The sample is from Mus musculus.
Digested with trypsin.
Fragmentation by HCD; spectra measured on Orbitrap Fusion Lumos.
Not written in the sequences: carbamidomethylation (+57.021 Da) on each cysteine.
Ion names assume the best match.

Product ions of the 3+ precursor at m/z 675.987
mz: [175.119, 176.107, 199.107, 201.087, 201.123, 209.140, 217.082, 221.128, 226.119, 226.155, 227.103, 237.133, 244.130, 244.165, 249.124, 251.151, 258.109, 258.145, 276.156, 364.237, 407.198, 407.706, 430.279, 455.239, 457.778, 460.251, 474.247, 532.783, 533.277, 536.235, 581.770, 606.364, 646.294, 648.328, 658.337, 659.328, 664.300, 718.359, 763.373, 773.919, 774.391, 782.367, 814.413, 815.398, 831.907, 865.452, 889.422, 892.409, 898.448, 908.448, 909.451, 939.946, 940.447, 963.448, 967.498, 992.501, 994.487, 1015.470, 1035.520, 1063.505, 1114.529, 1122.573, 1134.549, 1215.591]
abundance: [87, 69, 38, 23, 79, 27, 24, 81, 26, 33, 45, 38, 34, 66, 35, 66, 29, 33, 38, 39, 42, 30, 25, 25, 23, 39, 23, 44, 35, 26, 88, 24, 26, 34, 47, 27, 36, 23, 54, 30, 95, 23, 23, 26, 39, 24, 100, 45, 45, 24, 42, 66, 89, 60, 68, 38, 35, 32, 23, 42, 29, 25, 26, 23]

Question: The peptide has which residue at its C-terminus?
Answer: K, that is, lysine.

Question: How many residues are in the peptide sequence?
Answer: Length: 17 residues.

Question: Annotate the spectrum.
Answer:
y2	276.156
y3	407.198
y4	536.235
y5	664.300
y6	763.373
y7	892.409
y8	963.448
y13^2+	774.391
y14^2+	831.907
y15^2+	889.422
y16^2+	939.946
b2	249.124
b9	1063.505
b10	1134.549
y2-18	258.145
y5-18	646.294
a2	221.128
a9	1035.520
y16^2+ iso1	940.447

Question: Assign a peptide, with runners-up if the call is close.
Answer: FTDDLRESVAEVQEMEK - 0.99